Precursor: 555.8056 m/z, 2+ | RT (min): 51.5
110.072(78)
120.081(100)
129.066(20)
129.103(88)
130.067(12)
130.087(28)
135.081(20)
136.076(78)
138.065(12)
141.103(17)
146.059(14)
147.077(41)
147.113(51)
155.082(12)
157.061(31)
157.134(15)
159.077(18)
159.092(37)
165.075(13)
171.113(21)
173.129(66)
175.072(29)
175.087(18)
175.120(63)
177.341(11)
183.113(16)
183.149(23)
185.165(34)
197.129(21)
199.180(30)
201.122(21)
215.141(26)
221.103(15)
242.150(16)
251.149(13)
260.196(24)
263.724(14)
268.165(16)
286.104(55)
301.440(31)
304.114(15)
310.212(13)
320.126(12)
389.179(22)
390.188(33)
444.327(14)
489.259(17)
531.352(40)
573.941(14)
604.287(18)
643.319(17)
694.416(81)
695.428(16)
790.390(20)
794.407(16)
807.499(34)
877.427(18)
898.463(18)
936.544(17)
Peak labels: 147.113 y1; 260.196 y2; 531.352 y5; 694.416 y6; 807.499 y7; 936.544 y8; 175.072 b2; 304.114 b3; 129.103 y1-H2O; 130.087 y1-NH3; 157.061 b2-H2O; 286.104 b3-H2O; 147.077 a2; 136.076 Imm-Y
Best match: SSELYSALIK
Confidence: 0.99
Modified residues: none | Chemical formula: C50H83N11O17 | Calculated monoisotopic mass: 1109.5968 Da | Error: -0.2 ppm | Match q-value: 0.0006 | Source protein: CAAX prenyl protease (zmpste24, Q802Z1) | Neutral mass: 1109.597 Da | Stretches of unproven order: S6-L8

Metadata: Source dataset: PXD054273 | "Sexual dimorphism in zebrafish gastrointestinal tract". Species of origin: Danio rerio. Enzymatic digestion was performed using trypsin. Run on Q Exactive HF, fragmented with HCD.